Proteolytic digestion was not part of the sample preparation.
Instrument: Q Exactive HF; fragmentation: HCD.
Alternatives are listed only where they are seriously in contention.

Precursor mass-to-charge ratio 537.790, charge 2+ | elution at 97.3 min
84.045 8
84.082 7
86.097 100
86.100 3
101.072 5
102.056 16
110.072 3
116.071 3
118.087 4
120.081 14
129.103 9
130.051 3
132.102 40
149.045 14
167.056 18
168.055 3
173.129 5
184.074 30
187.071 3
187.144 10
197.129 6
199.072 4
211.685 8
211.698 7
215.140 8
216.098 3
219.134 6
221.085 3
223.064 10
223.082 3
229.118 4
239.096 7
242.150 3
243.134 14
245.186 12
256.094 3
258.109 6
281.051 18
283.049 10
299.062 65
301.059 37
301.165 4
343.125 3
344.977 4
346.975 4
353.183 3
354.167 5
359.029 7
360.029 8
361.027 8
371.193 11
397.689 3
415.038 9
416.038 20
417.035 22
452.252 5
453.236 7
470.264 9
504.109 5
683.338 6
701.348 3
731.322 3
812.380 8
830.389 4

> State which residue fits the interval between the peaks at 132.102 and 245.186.
Observed 113.084, residue mass 113.084, matched to leucine or isoleucine (L/I).

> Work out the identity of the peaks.
m/z 132.102: y(1)
m/z 245.186: y(2)
m/z 258.109: b(2)
m/z 371.193: b(3)
m/z 470.264: b(4)
m/z 701.348: b(7)
m/z 830.389: b(8)
m/z 353.183: b(3)-H2O
m/z 354.167: b(3)-NH3
m/z 452.252: b(4)-H2O
m/z 453.236: b(4)-NH3
m/z 683.338: b(7)-H2O
m/z 812.380: b(8)-H2O
m/z 101.072: a(1)
m/z 84.045: immonium E-H2O
m/z 86.097: immonium L/I
m/z 102.056: immonium E

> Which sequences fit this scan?
1. QELVSGSELL, 0.99

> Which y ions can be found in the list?
y1 and y2.

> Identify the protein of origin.
Paired amphipathic helix protein Sin3b (SIN3B, O75182), residues 336 to 345.

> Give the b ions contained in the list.
b2, b3, b4, b7 and b8.